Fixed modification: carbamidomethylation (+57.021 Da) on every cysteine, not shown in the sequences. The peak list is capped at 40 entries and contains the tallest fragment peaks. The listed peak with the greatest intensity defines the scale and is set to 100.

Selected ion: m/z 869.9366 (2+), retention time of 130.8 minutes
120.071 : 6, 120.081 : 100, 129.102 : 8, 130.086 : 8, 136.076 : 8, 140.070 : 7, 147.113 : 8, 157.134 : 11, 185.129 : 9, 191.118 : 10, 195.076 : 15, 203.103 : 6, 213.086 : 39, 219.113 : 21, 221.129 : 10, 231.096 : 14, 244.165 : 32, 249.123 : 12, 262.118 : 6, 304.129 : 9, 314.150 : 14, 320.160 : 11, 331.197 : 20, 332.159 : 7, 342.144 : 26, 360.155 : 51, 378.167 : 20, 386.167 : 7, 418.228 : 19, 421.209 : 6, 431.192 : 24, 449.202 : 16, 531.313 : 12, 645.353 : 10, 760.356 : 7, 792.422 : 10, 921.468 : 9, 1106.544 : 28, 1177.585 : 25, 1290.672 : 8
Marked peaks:
147.113 → y1 +K
244.165 → y2 +P
331.197 → y3 +S
418.228 → y4 +S
531.313 → y5 +L
645.353 → y6 +N
792.422 → y7 +F
921.468 → y8 +E
1106.544 → y10 +GQ
1177.585 → y11 +A
1290.672 → y12 +L
231.096 → b2 +ET
378.167 → b3 +F
449.202 → b4 +A
129.102 → y1-18
130.086 → y1-17
213.086 → b2-18
360.155 → b3-18
431.192 → b4-18
203.103 → a2
421.209 → a4
157.134 → int AL-28
185.129 → int AL
191.118 → int FA-28
219.113 → int FA
221.129 → int TF-28
249.123 → int TF
262.118 → int FN
320.160 → int TFA
386.167 → int AGQE
120.081 → immonium F
Leading candidate: ETFALAGQEFNLSSPK
Certainty: secure
Alternative assignments: nothing close
Modified residues: none | Formula: C78H119N19O26 | Monoisotopic mass: 1737.8574 Da | Mass error: +0.7 ppm | Share of listed intensity explained: 85% | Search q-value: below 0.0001 | Source protein: DNA polymerase I (polA, B4EZ66) | Position in protein: 572-587 | Taxon: Proteus mirabilis | Precursor neutral mass: 1737.859 Da

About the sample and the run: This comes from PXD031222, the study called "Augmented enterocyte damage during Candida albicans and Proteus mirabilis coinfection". Organisms in this study: Candida albicans and Proteus mirabilis HI4320. Recorded for this sample: strain: HI4320; medium: KBM cell culture medium; treatment: none (unconditioned medium); time: 5 h. Enzyme used for proteolysis: trypsin. Measurements were performed with Q Exactive HF as the instrument.